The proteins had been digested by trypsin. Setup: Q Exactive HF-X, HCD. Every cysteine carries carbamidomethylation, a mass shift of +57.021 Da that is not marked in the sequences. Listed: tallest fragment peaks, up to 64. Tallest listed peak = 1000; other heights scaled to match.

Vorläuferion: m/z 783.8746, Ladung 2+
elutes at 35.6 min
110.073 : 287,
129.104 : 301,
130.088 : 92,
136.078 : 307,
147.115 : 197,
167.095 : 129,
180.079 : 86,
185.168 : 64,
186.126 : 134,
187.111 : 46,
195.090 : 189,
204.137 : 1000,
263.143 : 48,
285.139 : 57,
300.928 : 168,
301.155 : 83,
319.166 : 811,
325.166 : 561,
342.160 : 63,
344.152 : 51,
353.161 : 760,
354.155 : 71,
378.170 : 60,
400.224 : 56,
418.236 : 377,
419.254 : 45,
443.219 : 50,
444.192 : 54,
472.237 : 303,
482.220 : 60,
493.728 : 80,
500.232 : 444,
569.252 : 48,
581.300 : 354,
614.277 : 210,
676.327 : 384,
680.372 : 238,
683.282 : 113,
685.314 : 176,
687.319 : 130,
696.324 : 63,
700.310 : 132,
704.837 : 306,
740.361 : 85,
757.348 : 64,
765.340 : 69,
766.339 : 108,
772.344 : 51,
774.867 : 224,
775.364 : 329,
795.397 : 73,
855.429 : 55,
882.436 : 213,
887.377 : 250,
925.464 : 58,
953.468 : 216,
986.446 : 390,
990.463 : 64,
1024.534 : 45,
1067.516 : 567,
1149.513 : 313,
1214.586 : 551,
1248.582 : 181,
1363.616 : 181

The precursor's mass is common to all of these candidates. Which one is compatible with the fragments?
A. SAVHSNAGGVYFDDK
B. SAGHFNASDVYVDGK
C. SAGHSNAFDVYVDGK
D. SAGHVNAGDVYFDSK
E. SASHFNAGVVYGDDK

B

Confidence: near certain
Fragment assignments: y2 = 204.137; y3 = 319.166; b4 = 353.161; y10 = 1067.516; a4 = 325.166; y11 = 1214.586; b5 = 500.232; b10 = 986.446; y12^2 = 676.327; y4 = 418.236; y5 = 581.300; precursor-17^2 = 775.364; b11 = 1149.513; Imm-Y = 136.078; y13^2 = 704.837; a5 = 472.237; y1-18 = 129.104; Imm-H = 110.073; b9 = 887.377; y6 = 680.372; precursor-18^2 = 774.867; y9 = 953.468; y8 = 882.436; b6 = 614.277; y1 = 147.115; int. GH = 195.090; b13 = 1363.616; b12 = 1248.582; b7 = 685.314; y2-18 = 186.126; int. GH-28 = 167.095; y1-17 = 130.088; y14^2 = 740.361; y3-18 = 301.155; b10^2 = 493.728; y7 = 795.397; y13-17^2 = 696.324; int. GHF = 342.160; b5-18 = 482.220; int. DVY = 378.170; int. HF = 285.139; y4-18 = 400.224; b9^2 = 444.192; b8 = 772.344; int. VY = 263.143; y2-17 = 187.111